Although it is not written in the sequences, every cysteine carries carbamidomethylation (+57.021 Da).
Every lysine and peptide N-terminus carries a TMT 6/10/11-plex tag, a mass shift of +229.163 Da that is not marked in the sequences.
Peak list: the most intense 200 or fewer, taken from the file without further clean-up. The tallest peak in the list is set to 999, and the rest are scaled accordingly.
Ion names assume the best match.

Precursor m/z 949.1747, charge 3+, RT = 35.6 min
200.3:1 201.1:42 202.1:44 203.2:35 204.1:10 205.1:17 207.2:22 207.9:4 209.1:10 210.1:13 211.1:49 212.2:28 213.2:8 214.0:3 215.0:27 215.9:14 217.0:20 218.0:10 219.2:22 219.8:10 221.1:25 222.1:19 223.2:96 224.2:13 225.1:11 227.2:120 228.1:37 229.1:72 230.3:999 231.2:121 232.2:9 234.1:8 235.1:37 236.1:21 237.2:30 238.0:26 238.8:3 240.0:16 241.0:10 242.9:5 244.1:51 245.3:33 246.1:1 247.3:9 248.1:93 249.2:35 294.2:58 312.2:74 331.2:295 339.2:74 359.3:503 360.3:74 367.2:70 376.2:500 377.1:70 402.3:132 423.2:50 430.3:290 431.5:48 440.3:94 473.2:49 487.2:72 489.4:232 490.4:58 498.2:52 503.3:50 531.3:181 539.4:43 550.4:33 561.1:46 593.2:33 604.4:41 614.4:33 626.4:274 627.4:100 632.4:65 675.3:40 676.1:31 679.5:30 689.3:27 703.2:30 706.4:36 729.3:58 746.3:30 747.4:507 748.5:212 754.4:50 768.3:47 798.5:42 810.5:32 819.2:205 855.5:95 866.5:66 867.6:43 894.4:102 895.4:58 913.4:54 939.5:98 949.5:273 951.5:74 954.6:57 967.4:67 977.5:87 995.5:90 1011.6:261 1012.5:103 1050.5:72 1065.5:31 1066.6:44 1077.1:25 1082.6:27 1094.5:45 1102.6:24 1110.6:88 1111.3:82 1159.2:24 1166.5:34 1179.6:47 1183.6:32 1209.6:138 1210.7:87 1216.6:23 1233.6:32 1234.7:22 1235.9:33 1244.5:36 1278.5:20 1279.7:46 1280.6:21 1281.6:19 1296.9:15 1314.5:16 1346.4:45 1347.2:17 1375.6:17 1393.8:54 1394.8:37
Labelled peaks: y1 376.2, y2 489.4, y3 626.4, y5 798.5, y6 855.5, y7 954.6, y8 1082.6, y9 1183.6, y11 1393.8, y13++ 819.2, b1 359.3, b2 430.3, b3 531.3, b4 632.4, b5 747.4, b6 894.4, b7 995.5, b8 1094.5, b9 1209.6, b19++ 1110.6, b5-H2O 729.3, b7-H2O 977.5, a1 331.2, a2 402.3, a3 503.3, b1 isotope 360.3, y1 isotope 377.1, b2 isotope 431.5, y2 isotope 490.4, y3 isotope 627.4, b5 isotope 748.5, b6 isotope 895.4, b9 isotope 1210.7, y11 isotope 1394.8
Peptide: EATTDFTVDSRPLTQVGGDHIK (99%)
Mods: only the fixed ones; Elemental formula: C118[13C]8H203N31[15N]2O41; Error: -0.0 ppm; Intensity explained: 48%; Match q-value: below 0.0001

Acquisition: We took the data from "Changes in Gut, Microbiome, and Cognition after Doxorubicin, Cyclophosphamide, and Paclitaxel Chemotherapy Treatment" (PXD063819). Species of origin: Mus musculus. Protein reduced, alkylated, chloroform/methanol extracted, trypsin digested, TMT 10-plex labelled and pooled; high-pH reversed-phase fractionation into 18 super-fractions; nanoLC C18 on Orbitrap Eclipse with SPS-MS3 reporter quantification. Enzyme: trypsin. Note that the instrument was Orbitrap Eclipse. Low-resolution MS/MS; allow 0.5 m/z on fragment masses.